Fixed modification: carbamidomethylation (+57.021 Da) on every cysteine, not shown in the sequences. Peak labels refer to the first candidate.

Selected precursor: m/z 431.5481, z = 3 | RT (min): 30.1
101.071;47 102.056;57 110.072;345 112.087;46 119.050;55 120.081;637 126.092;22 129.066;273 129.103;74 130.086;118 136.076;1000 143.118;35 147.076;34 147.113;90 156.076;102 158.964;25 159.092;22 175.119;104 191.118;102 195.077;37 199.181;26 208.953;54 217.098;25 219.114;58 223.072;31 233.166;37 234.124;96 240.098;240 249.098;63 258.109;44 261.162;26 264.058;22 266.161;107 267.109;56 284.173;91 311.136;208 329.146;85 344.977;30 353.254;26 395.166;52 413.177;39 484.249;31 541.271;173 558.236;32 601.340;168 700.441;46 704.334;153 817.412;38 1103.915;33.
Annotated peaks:
101.071 imm Q
102.056 a1
110.072 imm H
120.081 imm F
129.066 internal GA
129.103 y1-H2O
130.086 y1-NH3
136.076 imm Y
147.113 y1
191.118 internal AF-CO
219.114 internal AF
233.166 internal FI-CO
240.098 b2-H2O
249.098 internal EH-H2O
258.109 b2
261.162 internal FI
266.161 y2-H2O
267.109 internal EH
284.173 y2
311.136 b3-H2O
329.146 b3
395.166 internal GAEH
484.249 y4
541.271 y5
704.334 y6
817.412 y7
Possible peptides:
1. EQAFIYGAEHK	99%
Calculated mass: 1291.6197 Da
Mass error: +2.1 ppm
Explained intensity: 79%
Backbone bonds with an ion: 8 of 10
Protein: Probable tRNA sulfurtransferase (thiI, S5ZSG6)
Observed mass: 1291.622 Da
Stretches of unproven order: E1-Q2, A8-E9

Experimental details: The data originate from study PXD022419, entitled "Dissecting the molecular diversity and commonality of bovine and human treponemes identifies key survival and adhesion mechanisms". Sample details: organism: Treponema pedis; material: cell pellet. Peptides were generated by digestion with trypsin. Acquisition instrument: Q Exactive.